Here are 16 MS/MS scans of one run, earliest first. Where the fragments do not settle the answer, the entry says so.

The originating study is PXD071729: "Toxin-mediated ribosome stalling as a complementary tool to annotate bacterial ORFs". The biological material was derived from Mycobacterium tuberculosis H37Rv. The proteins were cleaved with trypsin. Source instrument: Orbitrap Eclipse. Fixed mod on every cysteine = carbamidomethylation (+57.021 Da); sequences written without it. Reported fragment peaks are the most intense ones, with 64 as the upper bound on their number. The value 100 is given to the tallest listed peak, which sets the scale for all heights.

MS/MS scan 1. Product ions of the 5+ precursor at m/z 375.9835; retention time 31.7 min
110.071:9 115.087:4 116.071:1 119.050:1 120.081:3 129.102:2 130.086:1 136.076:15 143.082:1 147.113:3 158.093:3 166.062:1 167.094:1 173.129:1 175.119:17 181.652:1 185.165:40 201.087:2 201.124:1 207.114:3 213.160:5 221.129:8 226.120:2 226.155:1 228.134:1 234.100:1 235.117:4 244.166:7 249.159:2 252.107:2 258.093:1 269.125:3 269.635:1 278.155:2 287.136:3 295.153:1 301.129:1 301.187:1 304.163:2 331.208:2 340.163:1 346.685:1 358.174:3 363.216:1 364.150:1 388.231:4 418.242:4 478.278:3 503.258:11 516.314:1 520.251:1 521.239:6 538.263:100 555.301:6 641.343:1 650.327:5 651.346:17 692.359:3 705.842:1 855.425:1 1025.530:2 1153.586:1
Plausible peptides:
#1 AAAGGHPCQGLYHHSVGR at M+1 [99%]
Modified residues: only the fixed ones
Explained intensity: 22%
Protein's organism: Mycobacterium tuberculosis
Peak identities:
y1 175.119
y3 331.208
y4 418.242
y5 555.301
y5^2+ 278.155
y6 692.359
y6^2+ 346.685
y7 855.425
y9 1025.530
y10 1153.586
y12^2+ 705.842
b2 143.082
y1-NH3 158.093
a2 115.087
int GGH 252.107
int PC 258.093
int YH 301.129
H immonium 110.071
Y immonium 136.076

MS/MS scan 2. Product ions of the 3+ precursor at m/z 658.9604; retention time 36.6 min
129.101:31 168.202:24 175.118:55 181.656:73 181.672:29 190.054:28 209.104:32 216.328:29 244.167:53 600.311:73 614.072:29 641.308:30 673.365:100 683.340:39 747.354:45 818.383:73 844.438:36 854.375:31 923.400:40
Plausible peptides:
#1 AHTVMAEGGCAAAM[Oxidation]GNANPK at M+1 [90%]
Modified residues: oxidation on M14
Explained intensity: 40%
Protein's organism: Mycobacterium tuberculosis
Peak identities:
y2 244.167
y6 600.311
y7 747.354
y8 818.383
b2 209.104
b9 854.375
y1-H2O 129.101

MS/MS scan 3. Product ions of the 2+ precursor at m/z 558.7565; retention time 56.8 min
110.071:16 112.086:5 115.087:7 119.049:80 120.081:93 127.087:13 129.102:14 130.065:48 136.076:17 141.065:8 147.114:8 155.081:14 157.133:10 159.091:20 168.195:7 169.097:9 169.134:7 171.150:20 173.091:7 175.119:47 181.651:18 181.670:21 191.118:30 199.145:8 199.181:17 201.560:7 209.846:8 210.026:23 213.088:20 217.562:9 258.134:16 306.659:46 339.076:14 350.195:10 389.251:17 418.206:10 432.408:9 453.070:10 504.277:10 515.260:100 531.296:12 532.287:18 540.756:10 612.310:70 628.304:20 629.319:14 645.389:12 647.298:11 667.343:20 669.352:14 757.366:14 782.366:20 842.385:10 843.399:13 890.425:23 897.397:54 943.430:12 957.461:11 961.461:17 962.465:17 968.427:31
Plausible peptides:
#1 FADDYDTIR at M+1 [99%]
Modified residues: none
Explained intensity: 27%
Protein's organism: Mycobacterium tuberculosis
Peak identities:
y1 175.119
y3 389.251
y4 504.277
y5 667.343
y6 782.366
y7 897.397
y8 968.427
a2 191.118
R-NH3 immonium 112.086
F immonium 120.081
Y immonium 136.076

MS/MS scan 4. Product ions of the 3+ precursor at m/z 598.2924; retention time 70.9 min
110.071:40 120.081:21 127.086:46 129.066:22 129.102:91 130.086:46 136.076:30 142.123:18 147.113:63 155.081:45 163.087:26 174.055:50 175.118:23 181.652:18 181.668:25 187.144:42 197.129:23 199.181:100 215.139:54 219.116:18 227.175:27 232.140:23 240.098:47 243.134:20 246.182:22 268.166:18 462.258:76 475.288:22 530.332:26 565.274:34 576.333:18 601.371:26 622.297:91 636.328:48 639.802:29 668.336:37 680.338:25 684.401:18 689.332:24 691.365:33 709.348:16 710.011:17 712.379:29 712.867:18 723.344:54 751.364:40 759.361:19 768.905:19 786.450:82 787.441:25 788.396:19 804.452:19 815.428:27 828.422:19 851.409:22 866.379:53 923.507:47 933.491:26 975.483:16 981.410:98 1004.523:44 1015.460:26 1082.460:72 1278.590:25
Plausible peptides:
#1 GPLM[Oxidation]VSDTFDHTSQLK at M+1 [99%]
Modified residues: oxidation on M4
Explained intensity: 24%
Protein's organism: Mycobacterium tuberculosis
Peak identities:
y1 147.113
y4 475.288
y5 576.333
y7 828.422
y8 975.483
y11 1278.590
y11^2+ 639.802
y12^2+ 689.332
b2 155.081
b3 268.166
y1-H2O 129.102
y1-NH3 130.086
y12-H2O^2+ 680.338
a2 127.086
H immonium 110.071
F immonium 120.081

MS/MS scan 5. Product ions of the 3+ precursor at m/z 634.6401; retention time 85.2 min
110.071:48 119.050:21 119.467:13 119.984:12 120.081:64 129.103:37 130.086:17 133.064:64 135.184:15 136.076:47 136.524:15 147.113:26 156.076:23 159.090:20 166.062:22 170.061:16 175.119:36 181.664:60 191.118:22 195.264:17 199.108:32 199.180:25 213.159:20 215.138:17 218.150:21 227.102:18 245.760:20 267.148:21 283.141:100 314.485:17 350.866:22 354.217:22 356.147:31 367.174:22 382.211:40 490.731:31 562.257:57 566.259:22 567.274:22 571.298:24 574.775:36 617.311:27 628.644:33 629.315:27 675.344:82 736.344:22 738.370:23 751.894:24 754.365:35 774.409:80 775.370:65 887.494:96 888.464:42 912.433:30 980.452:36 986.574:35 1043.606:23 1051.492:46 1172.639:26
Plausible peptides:
#1 RW[Dioxidation]LEHPEELADEFAK [35%]
Peak identities:
y1 147.113
y2 218.150
y9 1051.492
y10^2+ 574.775
b4 617.311
b5 754.365
b7 980.452
b7^2+ 490.731
y1-H2O 129.103
y1-NH3 130.086
y10-NH3^2+ 566.259
b5-H2O 736.344
prec-H2O^3+ 628.644
int PEE 356.147
H immonium 110.071
F immonium 120.081
W immonium 159.090

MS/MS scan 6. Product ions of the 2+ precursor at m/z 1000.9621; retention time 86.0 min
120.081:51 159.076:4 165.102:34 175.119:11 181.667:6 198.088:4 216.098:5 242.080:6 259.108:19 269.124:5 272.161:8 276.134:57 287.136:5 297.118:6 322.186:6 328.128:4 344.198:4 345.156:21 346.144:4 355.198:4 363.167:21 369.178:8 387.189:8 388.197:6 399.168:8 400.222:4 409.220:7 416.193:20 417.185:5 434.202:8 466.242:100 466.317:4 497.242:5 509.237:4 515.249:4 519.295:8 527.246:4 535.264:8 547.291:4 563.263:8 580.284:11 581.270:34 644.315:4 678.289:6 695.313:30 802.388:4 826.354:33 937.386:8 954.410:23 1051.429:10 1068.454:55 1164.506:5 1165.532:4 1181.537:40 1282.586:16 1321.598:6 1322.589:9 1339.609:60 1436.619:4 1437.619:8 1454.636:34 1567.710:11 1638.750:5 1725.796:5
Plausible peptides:
#1 FQSALDGTLNQMNN[Deamidated]GSFR [95%]
#2 FQSALDGTLNQMN[Deamidated]NGSFR [5%]
Too few site-determining ions to place the modification firmly.
Modified residues: deamidation on N14
Explained intensity: 85%
Protein's organism: Mycobacterium tuberculosis
Peak identities for the leading candidate:
y1 175.119
y2 322.186
y3 409.220
y4 466.242
y5 581.270
y6 695.313
y7 826.354
y8 954.410
y9 1068.454
y10 1181.537
y11 1282.586
y12 1339.609
y13 1454.636
y14 1567.710
y15 1638.750
y16 1725.796
b2 276.134
b3 363.167
b4 434.202
b5 547.291
y5-H2O 563.263
y6-NH3 678.289
y8-NH3 937.386
y9-NH3 1051.429
y10-NH3 1164.506
y12-H2O 1321.598
y12-NH3 1322.589
y13-H2O 1436.619
y13-NH3 1437.619
b2-NH3 259.108
b3-H2O 345.156
b3-NH3 346.144
b4-H2O 416.193
a5 519.295
int SA 159.076
int QS-H2O 198.088
int QS 216.098
int QSA-H2O 269.124
int SAL 272.161
int QSA 287.136
int SALD 387.189
int QSAL 400.222
F immonium 120.081

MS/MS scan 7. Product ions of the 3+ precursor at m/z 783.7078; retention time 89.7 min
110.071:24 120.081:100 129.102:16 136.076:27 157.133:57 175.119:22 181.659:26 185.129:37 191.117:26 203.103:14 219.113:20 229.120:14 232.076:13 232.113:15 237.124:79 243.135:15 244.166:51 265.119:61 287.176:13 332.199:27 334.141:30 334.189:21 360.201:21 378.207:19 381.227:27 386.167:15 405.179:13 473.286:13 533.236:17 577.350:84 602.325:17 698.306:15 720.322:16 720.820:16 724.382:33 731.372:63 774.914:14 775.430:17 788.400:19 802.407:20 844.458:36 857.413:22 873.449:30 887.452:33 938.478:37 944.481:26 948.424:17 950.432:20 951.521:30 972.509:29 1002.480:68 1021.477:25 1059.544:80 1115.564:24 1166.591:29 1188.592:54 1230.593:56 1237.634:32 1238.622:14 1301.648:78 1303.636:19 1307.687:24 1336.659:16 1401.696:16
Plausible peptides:
#1 LAFADAQACVADIDYM[Oxidation]PVHPK at M+1 [99%]
Modified residues: oxidation on M16
Explained intensity: 46%
Protein's organism: Mycobacterium tuberculosis
Peak identities:
y2 244.166
y3 381.227
y3^2+ 191.117
y5 577.350
y6 724.382
y7 887.452
y8 1002.480
y9 1115.564
y10 1230.593
b2 185.129
b3 332.199
b8 788.400
b9 948.424
y1-H2O 129.102
y8-CH4SO 938.478
y10-CH4SO 1166.591
y11-CH4SO 1237.634
a2 157.133
int FAD 334.141
int PVH 334.189
int ADAQ 386.167
int AFAD 405.179
H immonium 110.071
F immonium 120.081
Y immonium 136.076

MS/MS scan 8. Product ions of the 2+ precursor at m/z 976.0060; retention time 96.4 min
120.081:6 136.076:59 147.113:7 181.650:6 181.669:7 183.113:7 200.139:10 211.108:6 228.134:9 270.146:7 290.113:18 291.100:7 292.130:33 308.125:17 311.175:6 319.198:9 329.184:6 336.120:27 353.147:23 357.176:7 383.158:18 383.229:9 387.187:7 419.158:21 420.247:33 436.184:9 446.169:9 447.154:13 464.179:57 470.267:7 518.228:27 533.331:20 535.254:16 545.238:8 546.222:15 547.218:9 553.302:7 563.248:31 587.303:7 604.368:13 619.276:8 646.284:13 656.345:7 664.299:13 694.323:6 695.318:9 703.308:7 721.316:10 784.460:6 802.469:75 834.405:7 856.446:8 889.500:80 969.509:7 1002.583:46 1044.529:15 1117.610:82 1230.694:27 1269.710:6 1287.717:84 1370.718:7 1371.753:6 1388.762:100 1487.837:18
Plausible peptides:
#1 N[Deamidated]GYQVTGLDISPTALTTAK [95%]
Modified residues: deamidation on N1
Explained intensity: 80%
Protein's organism: Mycobacterium tuberculosis
Peak identities:
y1 147.113
y3 319.198
y4 420.247
y5 533.331
y6 604.368
y8 802.469
y9 889.500
y10 1002.583
y11 1117.610
y12 1230.694
y13 1287.717
y14 1388.762
y15 1487.837
b3 336.120
b4 464.179
b5 563.248
b6 664.299
b7 721.316
b8 834.405
y2-H2O 200.139
y8-H2O 784.460
y13-H2O 1269.710
b4-H2O 446.169
b4-NH3 447.154
b5-H2O 545.238
b5-NH3 546.222
b6-H2O 646.284
b7-H2O 703.308
a3 308.125
a4 436.184
a5 535.254
int QV 228.134
int PTA 270.146
int YQ 292.130
int QVT-H2O 311.175
int QVT 329.184
int SPTA 357.176
int PTAL 383.229
int TGLD 387.187
Y immonium 136.076

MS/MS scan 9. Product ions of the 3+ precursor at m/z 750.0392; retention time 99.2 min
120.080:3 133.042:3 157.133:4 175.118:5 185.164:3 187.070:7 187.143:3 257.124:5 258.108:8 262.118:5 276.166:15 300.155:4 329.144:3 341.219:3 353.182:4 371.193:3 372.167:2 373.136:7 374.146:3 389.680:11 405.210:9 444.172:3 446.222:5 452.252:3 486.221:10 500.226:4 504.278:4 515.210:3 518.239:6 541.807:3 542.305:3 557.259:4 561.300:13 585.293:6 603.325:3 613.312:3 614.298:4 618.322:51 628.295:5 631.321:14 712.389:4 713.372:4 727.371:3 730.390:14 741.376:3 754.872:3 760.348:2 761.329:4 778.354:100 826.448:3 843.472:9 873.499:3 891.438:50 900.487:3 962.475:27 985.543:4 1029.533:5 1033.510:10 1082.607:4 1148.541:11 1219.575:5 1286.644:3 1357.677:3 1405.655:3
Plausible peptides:
#1 AW[Trp->Kynurenin]QQIVLGEADAAICGGVETR [90%]
Modified residues: oxidation to kynurenine on W2
Explained intensity: 83%
Protein's organism: Mycobacterium tuberculosis
Peak identities:
y1 175.118
y2 276.166
y3 405.210
y4 504.278
y5 561.300
y6 618.322
y7 778.354
y7^2+ 389.680
y8 891.438
y8^2+ 446.222
y9 962.475
y10 1033.510
y11 1148.541
y12 1219.575
b2 262.118
b4 518.239
b5 631.321
b6 730.390
b7 843.472
b8 900.487
b9 1029.533
b12 1286.644
b13 1357.677
y7-H2O 760.348
y7-NH3 761.329
b3-H2O 372.167
b4-H2O 500.226
b5-H2O 613.312
b5-NH3 614.298
b7-NH3 826.448
a5 603.325
int GE 187.070
int QQ 257.124
int GEA 258.108
int LGE 300.155
int ADAA 329.144
int QIV 341.219
int LGEA 371.193
int GEAD 373.136
C(cam) immonium 133.042

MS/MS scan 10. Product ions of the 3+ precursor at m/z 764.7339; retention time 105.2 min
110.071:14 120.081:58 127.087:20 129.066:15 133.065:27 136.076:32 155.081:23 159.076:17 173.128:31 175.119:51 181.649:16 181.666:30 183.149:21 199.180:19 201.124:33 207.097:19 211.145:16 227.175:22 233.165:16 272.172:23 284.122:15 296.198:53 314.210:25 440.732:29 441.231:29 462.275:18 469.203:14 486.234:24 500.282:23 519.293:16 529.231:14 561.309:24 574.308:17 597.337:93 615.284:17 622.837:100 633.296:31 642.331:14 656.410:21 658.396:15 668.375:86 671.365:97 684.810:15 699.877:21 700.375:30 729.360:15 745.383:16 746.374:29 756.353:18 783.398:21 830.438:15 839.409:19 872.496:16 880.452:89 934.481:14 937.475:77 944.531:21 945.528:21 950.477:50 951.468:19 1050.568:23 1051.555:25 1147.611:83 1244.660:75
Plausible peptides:
#1 ASQQAFLFGPPPLGPDAPPLDR at M+1 [99%]
Modified residues: none
Explained intensity: 66%
Protein's organism: Mycobacterium tuberculosis
Peak identities:
y1 175.119
y4 500.282
y5 597.337
y6 668.375
y7 783.398
y8 880.452
y8^2+ 440.732
y9 937.475
y10 1050.568
y11 1147.611
y11^2+ 574.308
y12 1244.660
y12^2+ 622.837
y13^2+ 671.365
y14^2+ 699.877
b2 159.076
b5 486.234
b6 633.296
b7 746.374
b9 950.477
b5-NH3 469.203
b6-H2O 615.284
b7-NH3 729.360
int GP-CO 127.087
int GP 155.081
int PL-CO 183.149
int PL 211.145
int PDA 284.122
int PPPLG 462.275
F immonium 120.081
y8^2+ isotope 441.231
y14^2+ isotope 700.375

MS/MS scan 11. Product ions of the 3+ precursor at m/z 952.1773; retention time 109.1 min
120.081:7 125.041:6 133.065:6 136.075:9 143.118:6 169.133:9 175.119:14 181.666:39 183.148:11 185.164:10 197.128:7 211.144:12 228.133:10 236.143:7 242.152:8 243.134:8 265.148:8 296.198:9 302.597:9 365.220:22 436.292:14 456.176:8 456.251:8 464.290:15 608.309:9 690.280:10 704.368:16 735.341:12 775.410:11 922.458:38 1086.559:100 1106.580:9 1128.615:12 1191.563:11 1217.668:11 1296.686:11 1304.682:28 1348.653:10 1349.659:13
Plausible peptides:
#1 DRPEEPVVPVVSPGPLVPVADFGPLDR at M+1 [60%]
Peak identities:
y1 175.119
y6 704.368
y10 1086.559
y15^2+ 775.410
b8 922.458
b11 1217.668
b12 1304.682
int PVV 296.198
int PGPL 365.220
F immonium 120.081

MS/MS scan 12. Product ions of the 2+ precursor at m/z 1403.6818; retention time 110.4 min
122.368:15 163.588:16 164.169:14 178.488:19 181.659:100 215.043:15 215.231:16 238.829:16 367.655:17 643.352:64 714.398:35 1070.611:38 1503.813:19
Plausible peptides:
#1 ALDDAGESSSDVEFAAAVAATLAPATAQR at M+1 [60%]
Peak identities:
y6 643.352
y7 714.398
y11 1070.611

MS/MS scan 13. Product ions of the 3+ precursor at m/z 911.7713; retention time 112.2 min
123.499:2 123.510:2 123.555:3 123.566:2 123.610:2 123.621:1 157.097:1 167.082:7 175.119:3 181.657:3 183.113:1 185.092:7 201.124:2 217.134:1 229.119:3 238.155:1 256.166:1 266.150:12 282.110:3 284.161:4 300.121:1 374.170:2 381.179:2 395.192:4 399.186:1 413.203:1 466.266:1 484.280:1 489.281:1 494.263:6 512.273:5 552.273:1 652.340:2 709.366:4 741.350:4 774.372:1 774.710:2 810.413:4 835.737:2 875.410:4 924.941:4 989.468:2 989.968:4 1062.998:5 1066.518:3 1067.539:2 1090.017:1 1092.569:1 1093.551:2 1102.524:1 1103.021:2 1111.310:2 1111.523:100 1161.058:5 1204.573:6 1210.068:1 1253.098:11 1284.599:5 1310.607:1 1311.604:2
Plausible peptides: no peptide assigned

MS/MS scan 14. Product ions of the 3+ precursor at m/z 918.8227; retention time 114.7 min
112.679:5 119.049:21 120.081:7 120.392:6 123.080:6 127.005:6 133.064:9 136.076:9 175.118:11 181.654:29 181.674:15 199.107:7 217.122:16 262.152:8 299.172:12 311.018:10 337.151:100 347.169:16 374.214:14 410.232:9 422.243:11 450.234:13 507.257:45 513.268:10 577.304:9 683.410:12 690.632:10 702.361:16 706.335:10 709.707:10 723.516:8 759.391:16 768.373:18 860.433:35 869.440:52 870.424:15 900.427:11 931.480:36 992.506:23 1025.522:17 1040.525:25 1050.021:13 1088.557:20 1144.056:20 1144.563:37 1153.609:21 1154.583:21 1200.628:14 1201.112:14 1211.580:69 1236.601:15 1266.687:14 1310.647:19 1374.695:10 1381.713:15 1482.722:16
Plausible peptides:
#1 IPEGITTEQALLLTDNLATGWAAAQR at M+1 [90%]
Modified residues: none
Explained intensity: 19%
Protein's organism: Mycobacterium tuberculosis
Peak identities:
y1 175.118
y3 374.214
y6 702.361
y7 759.391
y8 860.433
y9 931.480
y13 1374.695
b10 1040.525
b11 1153.609
b12 1266.687

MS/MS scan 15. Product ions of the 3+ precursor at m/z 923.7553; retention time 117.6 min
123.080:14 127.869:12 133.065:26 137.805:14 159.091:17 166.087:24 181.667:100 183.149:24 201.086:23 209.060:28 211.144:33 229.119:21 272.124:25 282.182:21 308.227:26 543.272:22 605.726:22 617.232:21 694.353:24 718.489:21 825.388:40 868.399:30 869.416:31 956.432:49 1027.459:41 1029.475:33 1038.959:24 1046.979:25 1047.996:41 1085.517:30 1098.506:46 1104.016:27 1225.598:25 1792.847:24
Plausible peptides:
#1 WANATADLLEAEADQAAAMMTLEM[Oxidation]GK at M+1 [30%]
#2 WANATADLLEAEADQ[Deamidated]AAAMMTLEM[Oxidation]GK [15%]
#3 WAN[Deamidated]ATADLLEAEADQAAAMMTLEM[Oxidation]GK [10%]
Deamidation and a 13C precursor both add about 1 Da.
Peak identities for the leading candidate:
y6 694.353
y7 825.388
y8 956.432
y9 1027.459
y10 1098.506
b10 1085.517
y21-H2O^2+ 1104.016
int AEA 272.124
W immonium 159.091

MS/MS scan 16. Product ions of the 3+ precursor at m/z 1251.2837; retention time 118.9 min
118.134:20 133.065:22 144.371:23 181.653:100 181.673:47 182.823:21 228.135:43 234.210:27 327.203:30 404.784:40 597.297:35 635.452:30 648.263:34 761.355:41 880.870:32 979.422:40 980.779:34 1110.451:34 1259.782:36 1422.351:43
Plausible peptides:
#1 VQVLGGVLTTPELAADAAATAQTSQFVMAM[Oxidation]INDEDR at M+2 [45%]
#2 VQVLGGVLTTPELAADAAATAQTSQ[Deamidated]FVMAM[Oxidation]INDEDR at M+1 [5%]
Deamidation and a 13C precursor both add about 1 Da.
Peak identities for the leading candidate:
y5 648.263
y6 761.355
y8 979.422
y9 1110.451
b2 228.135
b3 327.203